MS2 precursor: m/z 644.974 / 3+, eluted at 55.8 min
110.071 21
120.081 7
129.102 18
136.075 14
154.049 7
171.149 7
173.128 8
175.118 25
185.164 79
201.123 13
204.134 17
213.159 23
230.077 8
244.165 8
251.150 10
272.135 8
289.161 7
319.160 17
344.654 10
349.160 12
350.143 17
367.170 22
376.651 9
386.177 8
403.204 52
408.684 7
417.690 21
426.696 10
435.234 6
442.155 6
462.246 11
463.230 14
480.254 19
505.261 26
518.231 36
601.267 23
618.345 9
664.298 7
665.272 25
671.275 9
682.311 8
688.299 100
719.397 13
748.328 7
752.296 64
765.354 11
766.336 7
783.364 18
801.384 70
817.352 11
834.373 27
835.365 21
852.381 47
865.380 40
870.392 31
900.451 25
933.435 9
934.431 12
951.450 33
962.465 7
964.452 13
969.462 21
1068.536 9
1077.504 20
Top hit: QTHISDTSVVLSM[Oxidation]DNNR, probability 99%
Modified residues: oxidation on M13
Calculated mass: 1931.9007 Da
Bonds covered: 13 of 16
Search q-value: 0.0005
Observed mass: 1931.900 Da
Order not fixed by the main ion series: Q1-H3, S5-D6
Peak annotations: 175.118 -> y1 | 289.161 -> y2 | 403.204 -> y3 | 518.231 -> y4 | 665.272 -> y5 | 752.296 -> y6 | 376.651 -> y6++ | 865.380 -> y7 | 964.452 -> y8 | 367.170 -> b3 | 480.254 -> b4 | 682.311 -> b6 | 783.364 -> b7 | 870.392 -> b8 | 969.462 -> b9 | 1068.536 -> b10 | 272.135 -> y2-NH3 | 386.177 -> y3-NH3 | 601.267 -> y5-CH4SO | 688.299 -> y6-CH4SO | 344.654 -> y6-CH4SO++ | 801.384 -> y7-CH4SO | 900.451 -> y8-CH4SO | 349.160 -> b3-H2O | 350.143 -> b3-NH3 | 462.246 -> b4-H2O | 463.230 -> b4-NH3 | 664.298 -> b6-H2O | 765.354 -> b7-H2O | 766.336 -> b7-NH3 | 852.381 -> b8-H2O | 426.696 -> b8-H2O++ | 951.450 -> b9-H2O | 173.128 -> internal IS-CO | 185.164 -> internal VL-CO | 201.123 -> internal IS | 213.159 -> internal VL | 230.077 -> internal DN | 251.150 -> internal HI | 110.071 -> immonium H

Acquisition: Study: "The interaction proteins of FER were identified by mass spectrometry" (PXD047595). Taxonomy: Arabidopsis thaliana. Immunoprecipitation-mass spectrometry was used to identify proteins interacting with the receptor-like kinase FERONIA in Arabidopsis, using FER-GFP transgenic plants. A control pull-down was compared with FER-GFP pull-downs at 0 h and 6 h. The sample: genotype: FER-GFP transgenic; treatment: FER-GFP pull-down. Enzyme: trypsin. Run on Q Exactive Plus, fragmented with HCD.